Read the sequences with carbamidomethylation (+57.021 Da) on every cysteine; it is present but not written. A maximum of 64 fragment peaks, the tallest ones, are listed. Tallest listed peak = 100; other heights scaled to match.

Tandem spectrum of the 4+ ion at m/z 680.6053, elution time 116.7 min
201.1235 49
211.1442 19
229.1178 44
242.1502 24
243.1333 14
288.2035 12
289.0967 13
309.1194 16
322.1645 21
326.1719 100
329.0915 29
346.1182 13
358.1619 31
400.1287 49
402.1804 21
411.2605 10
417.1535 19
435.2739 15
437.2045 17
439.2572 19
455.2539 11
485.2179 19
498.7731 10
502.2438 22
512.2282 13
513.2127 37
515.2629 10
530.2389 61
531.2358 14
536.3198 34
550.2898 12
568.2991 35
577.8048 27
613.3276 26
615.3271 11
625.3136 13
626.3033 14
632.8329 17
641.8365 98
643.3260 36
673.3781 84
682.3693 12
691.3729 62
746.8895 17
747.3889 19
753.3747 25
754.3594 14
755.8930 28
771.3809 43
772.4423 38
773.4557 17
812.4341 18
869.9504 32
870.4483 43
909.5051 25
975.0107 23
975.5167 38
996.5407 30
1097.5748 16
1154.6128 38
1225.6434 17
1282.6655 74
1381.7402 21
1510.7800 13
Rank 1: QGCALLQPIDLEVGAGTSHVHTFLR [confident, 99%]
Explained intensity: 92%
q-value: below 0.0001
From protein: Glycine--tRNA ligase alpha subunit (glyQ, Q1LR92)
Protein positions: 18-42
Protein's organism: Cupriavidus metallidurans
Residues the ladder does not order: Q1-C3, P8-I9, L24-R25
Fragment assignments: 288.2035 [y2] | 435.2739 [y3] | 536.3198 [y4] | 673.3781 [y5] | 772.4423 [y6] | 909.5051 [y7] | 455.2539 [y7++] | 996.5407 [y8] | 498.7731 [y8++] | 1097.5748 [y9] | 1154.6128 [y10] | 577.8048 [y10++] | 1225.6434 [y11] | 613.3276 [y11++] | 1282.6655 [y12] | 641.8365 [y12++] | 1381.7402 [y13] | 691.3729 [y13++] | 1510.7800 [y14] | 755.8930 [y14++] | 812.4341 [y15++] | 869.9504 [y16++] | 975.0107 [y18++] | 346.1182 [b3] | 417.1535 [b4] | 530.2389 [b5] | 643.3260 [b6] | 771.3809 [b7] | 632.8329 [y12-H2O++] | 682.3693 [y13-H2O++] | 746.8895 [y14-H2O++] | 747.3889 [y14-NH3++] | 329.0915 [b3-NH3] | 400.1287 [b4-NH3] | 512.2282 [b5-H2O] | 513.2127 [b5-NH3] | 625.3136 [b6-H2O] | 626.3033 [b6-NH3] | 753.3747 [b7-H2O] | 754.3594 [b7-NH3] | 502.2438 [a5] | 615.3271 [a6] | 201.1235 [int(ID-CO)] | 211.1442 [int(PI)] | 229.1178 [int(ID)] | 242.1502 [int(LQ)] | 243.1333 [int(LE)] | 289.0967 [int(GCA)] | 326.1719 [int(PID)] | 358.1619 [int(DLE)] | 402.1804 [int(GCAL)] | 439.2572 [int(PIDL)] | 568.2991 [int(PIDLE)] | 870.4483 [y16++ isotope] | 975.5167 [y18++ isotope]

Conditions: The sample under study is from Cupriavidus metallidurans CH34. Experimental condition: medium: Tris-buffered mineral salt medium with sodium gluconate. The enzyme used for digestion was trypsin. The instrument in this experiment was Orbitrap Exploris 480; ions were fragmented by HCD.